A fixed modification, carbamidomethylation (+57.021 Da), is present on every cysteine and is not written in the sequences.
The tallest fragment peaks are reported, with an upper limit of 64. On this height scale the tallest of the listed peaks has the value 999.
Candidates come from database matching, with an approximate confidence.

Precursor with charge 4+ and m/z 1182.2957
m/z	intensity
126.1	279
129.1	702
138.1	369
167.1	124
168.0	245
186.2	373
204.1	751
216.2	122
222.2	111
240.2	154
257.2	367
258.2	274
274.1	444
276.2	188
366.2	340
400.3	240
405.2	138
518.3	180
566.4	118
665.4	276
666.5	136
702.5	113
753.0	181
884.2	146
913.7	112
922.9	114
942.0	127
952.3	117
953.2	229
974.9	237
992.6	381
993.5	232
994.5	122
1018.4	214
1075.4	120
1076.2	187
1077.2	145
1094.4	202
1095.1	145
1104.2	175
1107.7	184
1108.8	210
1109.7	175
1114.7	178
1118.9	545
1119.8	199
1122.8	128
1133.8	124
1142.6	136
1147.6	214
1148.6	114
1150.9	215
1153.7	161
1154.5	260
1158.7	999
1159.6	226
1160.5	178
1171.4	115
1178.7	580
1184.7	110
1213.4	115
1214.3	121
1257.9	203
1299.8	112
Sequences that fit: unassigned

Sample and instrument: Material from Homo sapiens was analysed. The sample: material: fresh frozen brain tissue; clinical group: normal brain. Tandem mass spectra were obtained on Orbitrap Fusion Lumos. The fragment scans are low resolution (about ±0.5 m/z).